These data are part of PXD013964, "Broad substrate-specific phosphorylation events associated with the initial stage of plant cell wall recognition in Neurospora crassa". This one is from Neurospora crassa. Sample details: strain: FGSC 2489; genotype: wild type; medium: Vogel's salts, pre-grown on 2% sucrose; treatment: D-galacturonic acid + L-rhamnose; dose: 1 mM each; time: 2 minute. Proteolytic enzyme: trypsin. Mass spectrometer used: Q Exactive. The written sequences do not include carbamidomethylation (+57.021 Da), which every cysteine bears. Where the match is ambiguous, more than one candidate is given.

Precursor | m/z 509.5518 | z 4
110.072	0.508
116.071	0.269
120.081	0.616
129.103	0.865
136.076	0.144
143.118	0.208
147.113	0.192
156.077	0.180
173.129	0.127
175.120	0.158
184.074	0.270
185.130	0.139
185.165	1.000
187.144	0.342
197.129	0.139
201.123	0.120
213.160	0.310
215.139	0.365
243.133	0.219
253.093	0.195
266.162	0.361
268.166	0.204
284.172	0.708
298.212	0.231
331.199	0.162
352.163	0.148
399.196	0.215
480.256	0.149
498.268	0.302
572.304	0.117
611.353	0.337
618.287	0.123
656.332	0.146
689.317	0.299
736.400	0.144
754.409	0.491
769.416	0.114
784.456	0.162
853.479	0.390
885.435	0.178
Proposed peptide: VLKLEGGSLATIVE[Methyl]IVDHK - 90%
Chemical formula: C92H159N23O28 | Cleavages seen: 9 of 18 | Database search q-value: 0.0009 | From protein: Ribosomal protein L14 (NCU00634, Q7SI18) | Residues: 19-37 | Species: Neurospora crassa | Observed mass: 2034.178 Da | Order not fixed by the main ion series: V1-L2, K3-S8, L9-I12
Peaks accounted for:
immonium H: 110.072
y1-H2O: 129.103
y1: 147.113
internal SL-CO: 173.129
internal LA: 185.130
a2: 185.165
internal TI-CO: 187.144
internal TI-H2O: 197.129
internal SL: 201.123
b2: 213.160
internal TI: 215.139
internal LE: 243.133
internal DH: 253.093
y2-H2O: 266.162
y2: 284.172
internal VDH: 352.163
y3: 399.196
y4-H2O: 480.256
y4: 498.268
y5: 611.353
y6-H2O: 736.400
y6: 754.409
b8: 784.456
y7: 853.479